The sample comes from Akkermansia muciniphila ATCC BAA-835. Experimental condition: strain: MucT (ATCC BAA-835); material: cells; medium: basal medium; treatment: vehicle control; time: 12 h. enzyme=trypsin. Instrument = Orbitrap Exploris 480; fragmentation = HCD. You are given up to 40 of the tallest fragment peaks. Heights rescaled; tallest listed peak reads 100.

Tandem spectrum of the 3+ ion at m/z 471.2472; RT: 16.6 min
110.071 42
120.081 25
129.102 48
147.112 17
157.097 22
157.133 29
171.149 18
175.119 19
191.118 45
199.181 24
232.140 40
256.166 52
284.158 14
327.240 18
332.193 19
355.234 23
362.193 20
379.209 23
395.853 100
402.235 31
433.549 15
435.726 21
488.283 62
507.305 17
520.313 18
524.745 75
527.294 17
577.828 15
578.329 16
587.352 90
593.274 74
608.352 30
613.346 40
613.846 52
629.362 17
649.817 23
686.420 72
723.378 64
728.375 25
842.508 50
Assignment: ILHAMDRLDDGR - 90%
PTMs: none; Calculated monoisotopic mass: 1410.7038 Da; Explained intensity: 29%; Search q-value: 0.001; Stretches of unproven order: A4-D10
Peaks accounted for:
110.071 42 imm H
120.081 25 n/a
129.102 48 n/a
147.112 17 n/a
157.097 22 n/a
157.133 29 n/a
171.149 18 n/a
175.119 19 y1
191.118 45 n/a
199.181 24 a2
232.140 40 y2
256.166 52 n/a
284.158 14 n/a
327.240 18 n/a
332.193 19 n/a
355.234 23 n/a
362.193 20 n/a
379.209 23 n/a
395.853 100 y10+++
402.235 31 n/a
433.549 15 y11+++
435.726 21 n/a
488.283 62 n/a
507.305 17 n/a
520.313 18 n/a
524.745 75 y9++
527.294 17 n/a
577.828 15 n/a
578.329 16 n/a
587.352 90 n/a
593.274 74 y10++
608.352 30 n/a
613.346 40 n/a
613.846 52 n/a
629.362 17 n/a
649.817 23 y11++
686.420 72 n/a
723.378 64 n/a
728.375 25 n/a
842.508 50 n/a
Apparently also in the isolation window: VGVVVGVANK (2+), giving y1 147.112, b2 157.097, b3 256.166, y3 332.193, b4 355.234, y5 488.283, y6 587.352, y7 686.420, y9 842.508